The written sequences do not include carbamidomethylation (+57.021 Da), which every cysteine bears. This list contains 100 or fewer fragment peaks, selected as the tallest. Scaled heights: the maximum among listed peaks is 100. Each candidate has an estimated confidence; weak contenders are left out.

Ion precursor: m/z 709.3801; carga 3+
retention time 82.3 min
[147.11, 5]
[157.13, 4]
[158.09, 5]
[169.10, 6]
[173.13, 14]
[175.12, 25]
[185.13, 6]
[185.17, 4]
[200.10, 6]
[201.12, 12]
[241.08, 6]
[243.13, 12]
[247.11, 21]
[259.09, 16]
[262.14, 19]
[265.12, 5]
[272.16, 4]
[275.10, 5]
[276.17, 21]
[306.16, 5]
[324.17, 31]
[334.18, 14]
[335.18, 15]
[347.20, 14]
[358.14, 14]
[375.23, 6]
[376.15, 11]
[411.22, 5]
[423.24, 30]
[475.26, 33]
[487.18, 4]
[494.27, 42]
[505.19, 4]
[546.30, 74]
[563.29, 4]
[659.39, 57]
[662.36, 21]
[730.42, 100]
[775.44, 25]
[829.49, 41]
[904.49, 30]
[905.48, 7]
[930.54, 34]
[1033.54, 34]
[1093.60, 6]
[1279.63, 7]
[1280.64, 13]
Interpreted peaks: 175.12 y1 | 276.17 y2 | 347.20 y3 | 475.26 y4 | 546.30 y5 | 659.39 y6 | 730.42 y7 | 829.49 y8 | 930.54 y9 | 1093.60 y10 | 324.17 b3 | 423.24 b4 | 494.27 b5 | 662.36 b7 | 775.44 b8 | 904.49 b9 | 1033.54 b10 | 158.09 y1-NH3 | 169.10 b2-H2O | 306.16 b3-H2O | 1279.63 b12-H2O | 157.13 int(AL-CO) | 173.13 int(TV-CO) | 185.13 int(AL) | 200.10 int(AQ) | 201.12 int(TV) | 241.08 int(EE-H2O) | 243.13 int(LE) | 247.11 int(YT-H2O) | 259.09 int(EE) | 265.12 int(YT) | 272.16 int(TVA) | 411.22 int(PALE)
Top hit: SVHVAPALEEYTVALAQATR
Confidence: 99%
Other possibilities: n/a
Calculated monoisotopic mass: 2125.1168 Da | Error: +0.8 ppm | Share of listed intensity explained: 86%

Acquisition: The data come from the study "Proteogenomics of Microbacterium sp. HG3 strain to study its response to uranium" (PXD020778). Species of origin: Microbacterium sp. The peptides come from proteins digested with trypsin. Mass spectrometer: Q Exactive HF.